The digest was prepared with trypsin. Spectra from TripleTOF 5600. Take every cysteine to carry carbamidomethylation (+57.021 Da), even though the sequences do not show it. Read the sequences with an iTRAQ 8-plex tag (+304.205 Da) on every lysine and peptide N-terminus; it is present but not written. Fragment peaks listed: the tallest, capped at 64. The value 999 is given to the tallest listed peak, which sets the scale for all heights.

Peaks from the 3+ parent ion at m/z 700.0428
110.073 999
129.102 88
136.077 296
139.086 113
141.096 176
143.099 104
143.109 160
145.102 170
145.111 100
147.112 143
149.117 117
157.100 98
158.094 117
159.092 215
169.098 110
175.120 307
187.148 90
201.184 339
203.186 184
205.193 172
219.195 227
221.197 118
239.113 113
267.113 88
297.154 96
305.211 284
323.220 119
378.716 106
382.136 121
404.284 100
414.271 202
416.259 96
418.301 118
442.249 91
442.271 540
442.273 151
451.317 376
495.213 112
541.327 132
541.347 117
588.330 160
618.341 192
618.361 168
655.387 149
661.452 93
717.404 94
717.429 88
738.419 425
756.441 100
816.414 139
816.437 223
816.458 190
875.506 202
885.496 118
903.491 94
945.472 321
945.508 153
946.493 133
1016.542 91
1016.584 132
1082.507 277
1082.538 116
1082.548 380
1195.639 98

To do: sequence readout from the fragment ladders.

The neutral mass of the precursor (m/z 700.0428, 3+) is 2097.107 Da.

Reading from the C-terminal end, the y series starts at water plus a proton (19.018):
y1 175.120: +156.102 = R
y(n) 588.330: +413.210 = an unread stretch
y(n) 816.437: +228.107 = a gap consistent with D + L/I, or E + V, or M + P
y(n) 945.472: +129.035 = E
y(n) 1082.538: +137.066 = H
y(n) 1195.639: +113.101 = L/I
Step from the last y ion to MH+: 902.47 = an unread stretch

Series: b; read from: N-terminus; start: a proton (1.007):
b1 442.271: +441.264 = H with the terminal +304.21
b2 541.347: +99.076 = V
b3 655.387: +114.040 = N
b4 756.441: +101.054 = T
b5 903.491: +147.050 = F
b6 1016.584: +113.093 = L/I

What the steps support is HVNTFLHE(228.107 Da)(413.210 Da)R; they leave the rest open. Leu and Ile weigh the same, so both are written L.

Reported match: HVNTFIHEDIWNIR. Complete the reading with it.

228.107: DI, 228.111 by calculation
413.210: WNI, 413.206 by calculation
The whole peptide comes to 2097.106 Da, against 2097.107 measured.

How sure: firm, 99%
Peak annotations: 110.07 imm H | 158.09 y1-NH3 | 159.09 imm W | 175.12 y1 | 305.21 intact tag | 378.72 b4²⁺ | 382.14 internal HED | 414.27 a1 | 442.27 b1 | 541.35 b2 | 588.33 y4 | 655.39 b3 | 738.42 b4-H2O | 756.44 b4 | 816.44 y6 | 875.51 a5 | 885.50 b5-H2O | 903.49 b5 | 945.47 y7 | 1016.58 b6 | 1082.54 y8 | 1195.64 y9